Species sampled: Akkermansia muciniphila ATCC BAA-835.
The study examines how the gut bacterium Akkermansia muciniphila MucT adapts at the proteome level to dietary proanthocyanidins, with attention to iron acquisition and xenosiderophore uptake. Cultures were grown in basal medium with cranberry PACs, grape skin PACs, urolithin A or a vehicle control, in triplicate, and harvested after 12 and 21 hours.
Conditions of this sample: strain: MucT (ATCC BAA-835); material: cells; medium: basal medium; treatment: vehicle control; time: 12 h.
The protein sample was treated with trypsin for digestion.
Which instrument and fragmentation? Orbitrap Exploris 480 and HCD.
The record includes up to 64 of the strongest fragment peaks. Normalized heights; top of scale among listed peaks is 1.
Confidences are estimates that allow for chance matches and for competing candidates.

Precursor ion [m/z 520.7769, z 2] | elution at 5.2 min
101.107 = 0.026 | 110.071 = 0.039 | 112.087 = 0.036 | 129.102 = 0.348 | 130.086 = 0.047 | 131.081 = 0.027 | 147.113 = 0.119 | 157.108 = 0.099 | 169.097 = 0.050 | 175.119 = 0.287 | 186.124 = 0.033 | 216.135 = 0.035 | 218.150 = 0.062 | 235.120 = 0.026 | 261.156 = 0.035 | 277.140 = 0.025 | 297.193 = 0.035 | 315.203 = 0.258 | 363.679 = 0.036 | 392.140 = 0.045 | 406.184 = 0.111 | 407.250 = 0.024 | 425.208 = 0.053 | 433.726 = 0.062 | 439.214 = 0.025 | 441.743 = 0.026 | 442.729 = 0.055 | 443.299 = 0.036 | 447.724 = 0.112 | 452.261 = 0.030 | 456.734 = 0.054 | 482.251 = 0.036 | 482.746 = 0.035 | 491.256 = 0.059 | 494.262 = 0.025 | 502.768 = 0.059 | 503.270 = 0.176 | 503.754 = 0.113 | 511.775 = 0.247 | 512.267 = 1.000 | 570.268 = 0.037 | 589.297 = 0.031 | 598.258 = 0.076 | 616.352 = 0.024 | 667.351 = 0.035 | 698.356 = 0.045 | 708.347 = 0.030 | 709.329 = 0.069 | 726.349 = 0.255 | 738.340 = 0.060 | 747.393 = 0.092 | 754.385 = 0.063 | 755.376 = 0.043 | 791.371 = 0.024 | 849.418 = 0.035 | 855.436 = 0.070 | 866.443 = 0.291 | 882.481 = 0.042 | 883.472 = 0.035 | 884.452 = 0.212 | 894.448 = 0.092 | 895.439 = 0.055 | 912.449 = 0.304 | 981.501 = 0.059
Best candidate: KGTSTNHPAK
Conf.: 99%
Runners-up: none close
Precursor error: -1.7 ppm | Explained intensity: 63% | Backbone bonds with an ion: 8 of 9 | Protein match: Tetratricopeptide repeat protein (Amuc_0965, B2UQR2) | Location: 205-214 | Taxon: Akkermansia muciniphila | Neutral mass: 1039.539 Da | Order not shown by the fragments: T5-N6
Fragment ions: precursor-NH3++ 512.267; y1-H2O 129.102; y9 912.449; a9 866.443; y3 315.203; b7 726.349; precursor-H2O++ 511.775; y1 147.113; b9++ 447.724; b9 894.448; y8 855.436; b7-NH3 709.329; y7 754.385; y2 218.150; y9++ 456.734; b2-NH3 169.097; y1-NH3 130.086; a7 698.356; Imm-H 110.071; b7++ 363.679; y6 667.351; y3-H2O 297.193; b2 186.124; b6 589.297; y4 452.261; b7-H2O 708.347; a1 101.107; internal-HP 235.120; b9-NH3++ 439.214